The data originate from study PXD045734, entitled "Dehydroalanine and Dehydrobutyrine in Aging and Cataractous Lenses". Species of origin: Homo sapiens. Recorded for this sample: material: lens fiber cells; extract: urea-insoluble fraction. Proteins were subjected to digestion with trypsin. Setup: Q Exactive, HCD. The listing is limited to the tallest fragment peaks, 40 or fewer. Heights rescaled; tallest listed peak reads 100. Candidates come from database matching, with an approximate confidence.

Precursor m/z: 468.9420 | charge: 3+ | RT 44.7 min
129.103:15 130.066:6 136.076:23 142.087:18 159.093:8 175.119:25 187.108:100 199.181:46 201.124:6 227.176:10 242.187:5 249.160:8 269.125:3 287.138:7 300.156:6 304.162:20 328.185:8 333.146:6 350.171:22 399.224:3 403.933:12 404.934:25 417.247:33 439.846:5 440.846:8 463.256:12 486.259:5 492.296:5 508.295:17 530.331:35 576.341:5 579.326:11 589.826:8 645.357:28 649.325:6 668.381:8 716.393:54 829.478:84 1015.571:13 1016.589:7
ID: LLYK[+58.0055]LADLIER (prob. 0.75)
Observed mass: 1403.804 Da
Fragment ions:
136.08: immonium Y
175.12: y1
199.18: a2
227.18: b2
287.14: y2-NH3
300.16: int. LAD
304.16: y2
350.17: int. YK[+58.0055]
417.25: y3
463.26: int. LYK[+58.0055]
486.26: int. K[+58.0055]LAD
508.30: y8^2
530.33: y4
576.34: b4
589.83: y9^2
645.36: y5
716.39: y6
829.48: y7
1015.57: y8